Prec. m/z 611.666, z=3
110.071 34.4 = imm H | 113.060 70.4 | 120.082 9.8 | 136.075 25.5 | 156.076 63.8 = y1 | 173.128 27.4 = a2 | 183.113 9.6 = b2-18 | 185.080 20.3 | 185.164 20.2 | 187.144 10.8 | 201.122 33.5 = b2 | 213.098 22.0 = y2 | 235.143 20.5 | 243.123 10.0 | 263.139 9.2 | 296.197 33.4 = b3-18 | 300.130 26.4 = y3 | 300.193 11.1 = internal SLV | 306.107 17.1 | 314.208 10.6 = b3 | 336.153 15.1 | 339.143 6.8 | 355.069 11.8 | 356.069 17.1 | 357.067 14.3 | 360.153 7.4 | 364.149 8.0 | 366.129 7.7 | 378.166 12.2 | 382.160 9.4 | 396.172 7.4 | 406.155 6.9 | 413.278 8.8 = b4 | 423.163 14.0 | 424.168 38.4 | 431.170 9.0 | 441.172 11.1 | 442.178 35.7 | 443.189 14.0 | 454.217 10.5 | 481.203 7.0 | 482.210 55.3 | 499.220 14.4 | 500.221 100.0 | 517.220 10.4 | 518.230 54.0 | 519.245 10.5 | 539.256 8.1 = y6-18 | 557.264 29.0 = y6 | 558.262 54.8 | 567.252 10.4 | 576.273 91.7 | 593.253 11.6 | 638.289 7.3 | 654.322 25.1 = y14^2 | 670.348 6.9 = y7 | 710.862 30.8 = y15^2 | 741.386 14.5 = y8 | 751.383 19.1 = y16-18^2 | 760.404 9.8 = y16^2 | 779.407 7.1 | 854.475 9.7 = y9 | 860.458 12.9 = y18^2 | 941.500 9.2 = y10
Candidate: ISLVLGGDHSLAIGSISGH (0.99)
Elemental formula: C80H133N23O26; Theoretical neutral mass: 1831.9792 Da; Explained intensity: 33%; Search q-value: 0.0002; From protein: Arginase-1 (ARG1, P05089); Organism: Homo sapiens; Precursor neutral mass: 1831.976 Da; Cleavage: one end was not made by the enzyme; Order not fixed by the main ion series: G6-H9, G14-I16

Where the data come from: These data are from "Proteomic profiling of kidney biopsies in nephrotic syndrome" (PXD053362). The sample was obtained from Homo sapiens. Sample conditions: material: laser-microdissected kidney biopsy tissue (FFPE); clinical group: idiopathic nephrotic syndrome. Proteins were proteolysed with trypsin. The instrument in this experiment was Orbitrap Exploris 480; ions were fragmented by HCD.